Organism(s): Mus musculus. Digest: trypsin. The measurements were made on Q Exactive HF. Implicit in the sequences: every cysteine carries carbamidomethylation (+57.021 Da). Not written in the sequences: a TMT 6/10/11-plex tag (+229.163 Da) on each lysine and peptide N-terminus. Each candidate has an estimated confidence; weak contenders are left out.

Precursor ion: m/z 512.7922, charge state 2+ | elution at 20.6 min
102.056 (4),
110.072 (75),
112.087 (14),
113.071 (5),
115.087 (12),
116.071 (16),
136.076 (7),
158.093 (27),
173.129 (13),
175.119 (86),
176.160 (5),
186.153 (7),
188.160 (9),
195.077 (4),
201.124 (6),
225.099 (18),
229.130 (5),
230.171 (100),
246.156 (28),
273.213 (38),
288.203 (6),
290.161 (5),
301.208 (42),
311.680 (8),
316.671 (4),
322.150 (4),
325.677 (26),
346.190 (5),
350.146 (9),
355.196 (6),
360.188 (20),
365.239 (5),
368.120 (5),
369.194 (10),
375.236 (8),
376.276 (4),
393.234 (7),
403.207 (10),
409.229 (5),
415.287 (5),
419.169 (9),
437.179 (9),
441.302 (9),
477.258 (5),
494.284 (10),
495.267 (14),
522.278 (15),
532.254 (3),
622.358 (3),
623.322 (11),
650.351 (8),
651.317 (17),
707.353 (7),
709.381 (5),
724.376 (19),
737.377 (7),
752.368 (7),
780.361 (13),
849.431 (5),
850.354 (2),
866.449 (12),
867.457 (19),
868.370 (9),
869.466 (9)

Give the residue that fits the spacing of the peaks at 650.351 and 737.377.
Measured gap 87.026 versus residue mass 87.032: a match to serine (S).

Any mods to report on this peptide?
No, none.

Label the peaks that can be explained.
110.072	imm. H
112.087	imm. R-NH3
158.093	y1-NH3
173.129	internal SL-CO
175.119	y1
201.124	internal SL
225.099	internal HS
230.171	tag ion
273.213	a1
288.203	y2
301.208	b1
316.671	b4-H2O^2
325.677	b4^2
350.146	internal PDH
360.188	b5-H2O^2
369.194	b5^2
375.236	y3
437.179	internal PDHS
494.284	y4-H2O
650.351	b4
707.353	y6-NH3
709.381	a5
724.376	y6
737.377	b5

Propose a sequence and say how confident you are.
APDHSLR
How sure: strong

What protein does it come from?
Tubulin-folding cofactor B (Tbcb, Q9D1E6), residues 169 to 175.

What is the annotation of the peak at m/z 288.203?
That's y2 at m/z 288.203, in other words the last 2 residues (LR), charge 1+.

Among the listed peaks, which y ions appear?
y1, y2, y3 and y6.

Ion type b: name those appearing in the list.
b1, b4 and b5.